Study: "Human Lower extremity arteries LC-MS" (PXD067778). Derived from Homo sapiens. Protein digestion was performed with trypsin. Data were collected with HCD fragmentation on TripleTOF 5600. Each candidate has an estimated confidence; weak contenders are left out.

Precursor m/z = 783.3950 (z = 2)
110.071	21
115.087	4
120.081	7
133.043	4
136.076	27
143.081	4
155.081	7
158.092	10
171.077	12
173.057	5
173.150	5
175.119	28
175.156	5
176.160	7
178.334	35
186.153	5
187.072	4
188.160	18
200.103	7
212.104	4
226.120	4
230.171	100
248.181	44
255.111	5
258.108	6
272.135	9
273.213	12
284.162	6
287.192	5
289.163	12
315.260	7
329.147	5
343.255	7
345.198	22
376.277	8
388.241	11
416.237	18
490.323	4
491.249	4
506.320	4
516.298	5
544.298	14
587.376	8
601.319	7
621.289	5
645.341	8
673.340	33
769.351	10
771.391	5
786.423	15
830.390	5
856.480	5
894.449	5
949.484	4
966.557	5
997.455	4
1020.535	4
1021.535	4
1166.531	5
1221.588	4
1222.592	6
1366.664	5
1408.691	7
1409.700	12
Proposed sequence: [TMT6plex]-DAQELYAAGENR, secure
Molecular formula: C63[13C]4H105N18[15N]O24
Calculated monoisotopic mass: 1564.7684 Da
Mass error: +4.5 ppm
Share of listed intensity explained: 50%
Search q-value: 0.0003
Source protein: Annexin A11 (ANXA11, P50995)
Taxon: Homo sapiens
Stretches of unproven order: A8-E10
Annotated peaks:
110.071	21 unassigned
115.087	4 unassigned
120.081	7 unassigned
133.043	4 unassigned
136.076	27 immonium Y
143.081	4 unassigned
155.081	7 unassigned
158.092	10 y1-NH3
171.077	12 unassigned
173.057	5 unassigned
173.150	5 unassigned
175.119	28 y1
175.156	5 unassigned
176.160	7 unassigned
178.334	35 unassigned
186.153	5 unassigned
187.072	4 unassigned
188.160	18 unassigned
200.103	7 int. AAG
212.104	4 unassigned
226.120	4 unassigned
230.171	100 intact tag
248.181	44 unassigned
255.111	5 unassigned
258.108	6 int. AGE
272.135	9 y2-NH3
273.213	12 unassigned
284.162	6 unassigned
287.192	5 unassigned
289.163	12 y2
315.260	7 unassigned
329.147	5 int. AQE
343.255	7 unassigned
345.198	22 b1
376.277	8 unassigned
388.241	11 a2
416.237	18 b2
490.323	4 unassigned
491.249	4 unassigned
506.320	4 unassigned
516.298	5 a3
544.298	14 b3
587.376	8 unassigned
601.319	7 unassigned
621.289	5 unassigned
645.341	8 a4
673.340	33 b4
769.351	10 unassigned
771.391	5 unassigned
786.423	15 b5
830.390	5 unassigned
856.480	5 unassigned
894.449	5 unassigned
949.484	4 b6
966.557	5 unassigned
997.455	4 unassigned
1020.535	4 b7
1021.535	4 b7 isotope
1166.531	5 unassigned
1221.588	4 y11
1222.592	6 y11 isotope
1366.664	5 unassigned
1408.691	7 unassigned
1409.700	12 unassigned